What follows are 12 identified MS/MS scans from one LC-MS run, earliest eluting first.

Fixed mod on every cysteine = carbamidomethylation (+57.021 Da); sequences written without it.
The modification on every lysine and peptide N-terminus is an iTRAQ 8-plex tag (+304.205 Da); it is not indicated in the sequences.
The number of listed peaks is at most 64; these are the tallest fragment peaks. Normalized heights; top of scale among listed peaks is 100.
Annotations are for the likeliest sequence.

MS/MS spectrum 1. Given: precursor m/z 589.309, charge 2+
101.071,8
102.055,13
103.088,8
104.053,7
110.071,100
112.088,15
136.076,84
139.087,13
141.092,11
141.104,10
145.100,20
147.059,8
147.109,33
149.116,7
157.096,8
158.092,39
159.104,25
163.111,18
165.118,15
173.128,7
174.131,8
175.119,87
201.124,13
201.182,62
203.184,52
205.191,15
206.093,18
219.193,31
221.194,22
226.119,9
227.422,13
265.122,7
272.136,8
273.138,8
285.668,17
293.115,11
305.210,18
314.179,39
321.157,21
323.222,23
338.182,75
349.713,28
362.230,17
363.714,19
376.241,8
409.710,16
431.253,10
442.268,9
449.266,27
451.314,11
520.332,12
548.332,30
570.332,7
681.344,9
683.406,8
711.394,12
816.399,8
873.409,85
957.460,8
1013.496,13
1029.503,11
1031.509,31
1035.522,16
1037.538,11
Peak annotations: Imm-E at 102.055, Imm-R-NH3 at 112.088, Imm-Y at 136.076, y1-NH3 at 158.092, y1 at 175.119, y2-NH3 at 321.157, y2 at 338.182, b1 at 362.230, b2-H2O at 431.253, b2 at 449.266, a3 at 520.332, b3 at 548.332, a4 at 683.406, b4 at 711.394, y6 at 816.399
Ranked matches:
#1 GSVYEYR, 95%

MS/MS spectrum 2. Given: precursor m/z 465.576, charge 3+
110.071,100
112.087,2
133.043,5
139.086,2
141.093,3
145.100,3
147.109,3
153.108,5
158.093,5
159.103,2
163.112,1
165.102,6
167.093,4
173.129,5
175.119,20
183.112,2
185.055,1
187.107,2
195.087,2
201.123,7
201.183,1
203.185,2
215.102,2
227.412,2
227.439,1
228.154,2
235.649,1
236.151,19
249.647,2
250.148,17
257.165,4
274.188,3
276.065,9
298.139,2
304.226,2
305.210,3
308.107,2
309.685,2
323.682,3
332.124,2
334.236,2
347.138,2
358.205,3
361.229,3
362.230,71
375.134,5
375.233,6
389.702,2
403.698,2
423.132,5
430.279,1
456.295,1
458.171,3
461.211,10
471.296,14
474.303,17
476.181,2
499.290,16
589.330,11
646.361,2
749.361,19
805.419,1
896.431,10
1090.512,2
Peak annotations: Imm-H at 110.071, Imm-R-NH3 at 112.087, Imm-C(cam) at 133.043, y1-NH3 at 158.093, int. VT-CO at 173.129, y1 at 175.119, int. VT-H2O at 183.112, int. DV-CO at 187.107, int. VT at 201.123, int. DV at 215.102, b2²⁺ at 250.148, y2-NH3 at 257.165, y2 at 274.188, int. CD at 276.065, tag ion at 305.210, int. FC at 308.107, b3²⁺ at 323.682, a1 at 334.236, y3-NH3 at 358.205, b1 at 362.230, int. CDV at 375.134, y3 at 375.233, b4²⁺ at 403.698, int. FCD at 423.132, y4-H2O at 456.295, b5²⁺ at 461.211, a2 at 471.296, y4 at 474.303, int. CDVT at 476.181, b2 at 499.290, y5 at 589.330, b3 at 646.361, y6 at 749.361, y7 at 896.431
Ranked matches:
#1 GHFCDVTVR, 99%

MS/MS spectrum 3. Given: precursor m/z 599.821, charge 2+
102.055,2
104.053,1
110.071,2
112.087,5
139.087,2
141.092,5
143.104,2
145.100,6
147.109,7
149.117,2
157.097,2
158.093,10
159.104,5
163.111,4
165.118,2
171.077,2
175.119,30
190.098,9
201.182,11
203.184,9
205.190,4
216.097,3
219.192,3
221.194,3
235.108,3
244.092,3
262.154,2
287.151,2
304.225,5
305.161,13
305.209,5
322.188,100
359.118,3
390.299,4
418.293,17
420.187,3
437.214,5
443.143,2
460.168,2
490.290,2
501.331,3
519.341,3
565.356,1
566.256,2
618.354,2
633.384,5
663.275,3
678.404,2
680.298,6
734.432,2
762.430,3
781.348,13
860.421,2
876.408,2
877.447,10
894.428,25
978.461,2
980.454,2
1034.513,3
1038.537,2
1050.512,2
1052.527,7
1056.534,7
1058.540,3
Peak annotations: Imm-E at 102.055, Imm-R-NH3 at 112.087, y1-NH3 at 158.093, y1 at 175.119, int. TN at 216.097, int. NE at 244.092, y2-NH3 at 305.161, y2 at 322.188, int. NED at 359.118, a1 at 390.299, b1 at 418.293, y3-NH3 at 420.187, y3 at 437.214, int. TNED at 460.168, b2-H2O at 501.331, b2 at 519.341, y4 at 566.256, b3 at 633.384, y5-NH3 at 663.275, y5 at 680.298, a4 at 734.432, b4 at 762.430, y6 at 781.348, b5-NH3 at 860.421, b5 at 877.447
Ranked matches:
#1 LTNEDFR, 99%

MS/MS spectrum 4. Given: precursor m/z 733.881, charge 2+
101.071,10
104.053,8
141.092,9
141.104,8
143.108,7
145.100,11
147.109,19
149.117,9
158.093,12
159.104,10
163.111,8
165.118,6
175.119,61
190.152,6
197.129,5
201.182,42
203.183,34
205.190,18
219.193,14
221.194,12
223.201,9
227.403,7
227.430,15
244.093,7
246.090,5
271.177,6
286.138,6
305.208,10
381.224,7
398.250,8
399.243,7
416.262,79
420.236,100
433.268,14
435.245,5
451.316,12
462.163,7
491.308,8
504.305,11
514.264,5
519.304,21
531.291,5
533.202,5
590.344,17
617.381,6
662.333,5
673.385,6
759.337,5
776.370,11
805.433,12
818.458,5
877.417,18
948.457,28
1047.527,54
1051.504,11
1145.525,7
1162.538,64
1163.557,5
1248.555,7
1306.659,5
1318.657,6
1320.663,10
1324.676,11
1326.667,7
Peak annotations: Imm-Q at 101.071, Imm-M at 104.053, y1-NH3 at 158.093, y1 at 175.119, int. DQ at 244.093, int. NM at 246.090, y2-NH3 at 271.177, y3-H2O at 398.250, y3-NH3 at 399.243, y3 at 416.262, b1 at 420.236, int. TNMD at 462.163, a2 at 491.308, y4-NH3 at 514.264, b2 at 519.304, y4 at 531.291, b3 at 590.344, y5 at 662.333, b4-H2O at 673.385, y6-NH3 at 759.337, y6 at 776.370, b5 at 805.433, y7 at 877.417, y8 at 948.457, y9 at 1047.527, b7 at 1051.504, b8-NH3 at 1162.538
Ranked matches:
#1 DVATNMDQIR, 99%

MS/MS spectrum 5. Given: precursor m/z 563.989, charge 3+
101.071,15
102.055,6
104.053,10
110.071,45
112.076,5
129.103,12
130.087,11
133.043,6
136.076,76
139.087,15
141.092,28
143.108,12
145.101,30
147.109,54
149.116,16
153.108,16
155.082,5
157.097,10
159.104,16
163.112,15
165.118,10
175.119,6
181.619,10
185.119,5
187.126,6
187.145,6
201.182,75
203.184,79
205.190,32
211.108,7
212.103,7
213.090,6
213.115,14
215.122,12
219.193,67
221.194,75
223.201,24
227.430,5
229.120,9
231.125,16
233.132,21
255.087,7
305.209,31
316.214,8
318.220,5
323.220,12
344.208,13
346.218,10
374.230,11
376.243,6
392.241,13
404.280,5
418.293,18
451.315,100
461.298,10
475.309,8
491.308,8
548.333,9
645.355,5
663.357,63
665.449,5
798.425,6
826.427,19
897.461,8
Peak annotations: Imm-Q at 101.071, Imm-Y at 136.076, tag ion at 305.209, b1 at 392.241, y1 at 451.315, b2 at 491.308, b3 at 548.333, b4-H2O at 645.355, b4 at 663.357, y3 at 665.449, a5 at 798.425, b5 at 826.427, b6 at 897.461
Ranked matches:
#1 SVGDYAQTLK, 99%

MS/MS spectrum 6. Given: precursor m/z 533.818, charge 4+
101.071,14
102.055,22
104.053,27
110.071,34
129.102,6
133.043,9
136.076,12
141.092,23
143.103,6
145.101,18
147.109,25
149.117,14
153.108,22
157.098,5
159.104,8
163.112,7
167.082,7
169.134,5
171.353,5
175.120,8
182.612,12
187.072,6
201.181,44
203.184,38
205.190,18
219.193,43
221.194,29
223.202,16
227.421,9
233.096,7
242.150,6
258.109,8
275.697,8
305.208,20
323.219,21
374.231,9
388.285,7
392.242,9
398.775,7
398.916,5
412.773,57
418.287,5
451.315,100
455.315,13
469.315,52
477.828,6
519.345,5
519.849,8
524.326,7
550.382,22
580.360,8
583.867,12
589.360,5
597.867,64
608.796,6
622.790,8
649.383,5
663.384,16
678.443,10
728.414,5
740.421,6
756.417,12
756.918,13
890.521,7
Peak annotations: Imm-Q at 101.071, Imm-E at 102.055, Imm-M at 104.053, y2²⁺ at 275.697, tag ion at 305.208, b1 at 392.242, b2²⁺ at 412.773, y1 at 451.315, b3²⁺ at 469.315, y2 at 550.382, b5²⁺ at 597.867, b6²⁺ at 663.384, y4 at 678.443, b8²⁺ at 756.417, b8²⁺ 13C at 756.918
Ranked matches:
#1 SKLQEMEGAVK, 99%

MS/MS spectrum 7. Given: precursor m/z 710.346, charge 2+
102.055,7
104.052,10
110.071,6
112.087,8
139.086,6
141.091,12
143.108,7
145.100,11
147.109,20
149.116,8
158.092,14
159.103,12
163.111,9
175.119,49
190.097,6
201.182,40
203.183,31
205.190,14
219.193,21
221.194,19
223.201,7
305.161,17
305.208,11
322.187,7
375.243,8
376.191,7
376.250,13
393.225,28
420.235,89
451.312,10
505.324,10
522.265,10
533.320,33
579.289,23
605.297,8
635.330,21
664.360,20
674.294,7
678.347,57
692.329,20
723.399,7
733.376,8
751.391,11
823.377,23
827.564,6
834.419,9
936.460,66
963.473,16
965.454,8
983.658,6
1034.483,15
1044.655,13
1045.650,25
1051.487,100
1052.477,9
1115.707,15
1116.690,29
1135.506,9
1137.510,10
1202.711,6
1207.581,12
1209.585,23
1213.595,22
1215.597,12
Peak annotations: Imm-E at 102.055, Imm-M at 104.052, Imm-R-NH3 at 112.087, y1-NH3 at 158.092, y1 at 175.119, y2-NH3 at 305.161, tag ion at 305.208, y2 at 322.187, y3-NH3 at 376.191, y3 at 393.225, b1 at 420.235, a2 at 505.324, y4 at 522.265, b2 at 533.320, y5-CH4SO at 605.297, b3 at 664.360, p-CH4SO²⁺ at 678.347, y6-CH4SO at 692.329, a4 at 723.399, b4-H2O at 733.376, b4 at 751.391, y7-CH4SO at 823.377, y8-CH4SO at 936.460, b6-CH4SO at 963.473
Ranked matches:
#1 DLMSM(+15.99)EAFR, 99%

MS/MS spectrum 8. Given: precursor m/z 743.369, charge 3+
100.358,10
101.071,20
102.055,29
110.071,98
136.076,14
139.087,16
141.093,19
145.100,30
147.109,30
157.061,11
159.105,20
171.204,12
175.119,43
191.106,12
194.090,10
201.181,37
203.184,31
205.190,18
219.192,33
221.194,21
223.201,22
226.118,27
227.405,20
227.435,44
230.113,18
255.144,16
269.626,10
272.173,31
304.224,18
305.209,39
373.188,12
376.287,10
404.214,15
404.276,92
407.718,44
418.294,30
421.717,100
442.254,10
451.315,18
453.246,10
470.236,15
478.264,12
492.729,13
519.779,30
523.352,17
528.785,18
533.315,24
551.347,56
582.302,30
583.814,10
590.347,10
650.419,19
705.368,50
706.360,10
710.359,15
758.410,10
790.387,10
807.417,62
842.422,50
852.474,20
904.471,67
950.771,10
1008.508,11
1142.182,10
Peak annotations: Imm-Q at 101.071, Imm-E at 102.055, Imm-Y at 136.076, y1 at 175.119, y2-NH3 at 255.144, y2 at 272.173, int. PQF at 373.188, a1 at 376.287, y6²⁺ at 404.214, b1 at 404.276, int. PPQF at 470.236, a2 at 523.352, b2 at 551.347, y4 at 582.302, b3 at 650.419, y5 at 710.359, y6-NH3 at 790.387, y6 at 807.417, b5 at 852.474, y7 at 904.471
Ranked matches:
#1 VFVSDENDNPPQFYPR, 99%

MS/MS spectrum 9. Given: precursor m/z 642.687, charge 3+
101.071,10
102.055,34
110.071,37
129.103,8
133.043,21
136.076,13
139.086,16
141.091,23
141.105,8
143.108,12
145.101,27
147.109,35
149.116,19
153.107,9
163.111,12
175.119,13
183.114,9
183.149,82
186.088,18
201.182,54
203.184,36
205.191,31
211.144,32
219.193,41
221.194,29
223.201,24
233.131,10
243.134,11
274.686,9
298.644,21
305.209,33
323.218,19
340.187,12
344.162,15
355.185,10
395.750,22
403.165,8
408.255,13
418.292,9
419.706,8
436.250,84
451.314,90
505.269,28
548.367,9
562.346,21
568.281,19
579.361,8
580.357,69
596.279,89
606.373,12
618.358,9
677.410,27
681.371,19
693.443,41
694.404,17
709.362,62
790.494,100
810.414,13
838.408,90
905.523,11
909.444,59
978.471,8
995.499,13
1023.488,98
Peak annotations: Imm-E at 102.055, Imm-C(cam) at 133.043, int. IP-CO at 183.149, int. AN at 186.088, int. IP at 211.144, int. LE at 243.134, tag ion at 305.209, int. PLE at 340.187, y4²⁺ at 395.750, int. CLE at 403.165, a1 at 408.255, b1 at 436.250, y1 at 451.314, y2-H2O at 562.346, a2 at 568.281, y2 at 580.357, b2 at 596.279, a3 at 681.371, y3 at 693.443, b3 at 709.362, y4 at 790.494, a4 at 810.414, b4 at 838.408, b5 at 909.444, b6 at 1023.488
Ranked matches:
#1 MCLEANIPLEK, 99%

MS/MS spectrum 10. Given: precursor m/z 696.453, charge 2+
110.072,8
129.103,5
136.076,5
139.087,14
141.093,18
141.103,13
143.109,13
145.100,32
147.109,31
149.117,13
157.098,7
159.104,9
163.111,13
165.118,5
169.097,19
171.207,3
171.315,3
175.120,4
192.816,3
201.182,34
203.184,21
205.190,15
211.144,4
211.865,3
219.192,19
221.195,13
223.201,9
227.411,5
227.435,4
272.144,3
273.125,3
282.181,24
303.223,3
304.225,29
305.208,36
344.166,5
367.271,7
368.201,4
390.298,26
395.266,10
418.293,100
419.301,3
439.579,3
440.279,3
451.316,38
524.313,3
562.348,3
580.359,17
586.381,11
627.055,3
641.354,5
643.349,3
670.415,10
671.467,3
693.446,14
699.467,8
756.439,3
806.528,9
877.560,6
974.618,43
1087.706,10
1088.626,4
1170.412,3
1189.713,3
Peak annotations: int. PAL at 282.181, a1 at 390.298, int. PALL at 395.266, b1 at 418.293, y1 at 451.316, y2-H2O at 562.348, y2 at 580.359, b3 at 586.381, y3 at 693.446, b4 at 699.467, y4 at 806.528, y5 at 877.560, y6 at 974.618
Ranked matches:
#1 LPALLEK, 95%

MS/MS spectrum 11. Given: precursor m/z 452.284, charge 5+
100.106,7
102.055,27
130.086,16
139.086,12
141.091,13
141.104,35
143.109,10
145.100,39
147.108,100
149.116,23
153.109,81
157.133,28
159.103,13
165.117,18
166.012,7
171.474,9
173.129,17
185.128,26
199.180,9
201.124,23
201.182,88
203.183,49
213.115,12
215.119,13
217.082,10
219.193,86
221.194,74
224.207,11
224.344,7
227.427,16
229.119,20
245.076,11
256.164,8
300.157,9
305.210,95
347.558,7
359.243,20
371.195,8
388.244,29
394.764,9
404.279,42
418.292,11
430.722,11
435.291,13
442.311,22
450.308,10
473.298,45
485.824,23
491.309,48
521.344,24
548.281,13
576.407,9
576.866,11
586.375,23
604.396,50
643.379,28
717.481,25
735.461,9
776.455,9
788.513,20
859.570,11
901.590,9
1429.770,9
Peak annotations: Imm-E at 102.055, int. LAA at 256.164, int. AID at 300.157, tag ion at 305.210, b1 at 404.279, y2²⁺ at 442.311, b2-H2O at 473.298, y3²⁺ at 485.824, b2 at 491.309, y4²⁺ at 521.344, a3 at 576.407, y5-H2O²⁺ at 576.866, b3-H2O at 586.375, b3 at 604.396, y6²⁺ at 643.379, b4 at 717.481, b5 at 788.513
Ranked matches:
#1 VSILAAIDEASKK, 99%

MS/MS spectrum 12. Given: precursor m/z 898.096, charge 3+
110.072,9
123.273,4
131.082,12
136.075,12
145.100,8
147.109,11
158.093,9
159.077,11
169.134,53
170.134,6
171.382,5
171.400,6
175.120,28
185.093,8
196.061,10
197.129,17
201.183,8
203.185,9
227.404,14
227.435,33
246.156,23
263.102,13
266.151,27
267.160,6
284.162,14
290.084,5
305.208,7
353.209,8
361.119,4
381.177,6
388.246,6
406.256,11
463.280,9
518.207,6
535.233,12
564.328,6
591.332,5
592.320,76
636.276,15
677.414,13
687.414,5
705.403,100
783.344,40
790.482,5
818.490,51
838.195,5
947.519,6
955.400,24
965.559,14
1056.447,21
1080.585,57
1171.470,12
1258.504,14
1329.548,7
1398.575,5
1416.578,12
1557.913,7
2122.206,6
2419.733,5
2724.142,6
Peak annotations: int. SA-CO at 131.082, y1-NH3 at 158.093, int. SA at 159.077, int. PV-CO at 169.134, y1 at 175.120, int. PV at 197.129, y2 at 246.156, int. FD at 263.102, int. PVS-H2O at 266.151, int. PVS at 284.162, int. CEA at 361.119, b1 at 406.256, b2 at 463.280, y4-NH3 at 518.207, y4 at 535.233, a3 at 564.328, b3 at 592.320, y5 at 636.276, a4 at 677.414, b4 at 705.403, y6 at 783.344, b5 at 818.490, y8 at 955.400, b6 at 965.559, y9 at 1056.447, b7 at 1080.585, y10 at 1171.470, y11 at 1258.504, y12 at 1329.548, y13-H2O at 1398.575, y13 at 1416.578
Ranked matches:
#1 TGELIFDPVSASDTGDFTCEAR, 99%

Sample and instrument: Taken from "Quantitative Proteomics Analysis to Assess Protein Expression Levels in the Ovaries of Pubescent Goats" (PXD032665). Sample origin: Capra hircus. Sample conditions: strain: Anhui white goat; material: ovary; itraq mix: prepubertal and pubertal ovaries. Protease for the digest: trypsin. The mass spectrometer was Q Exactive HF.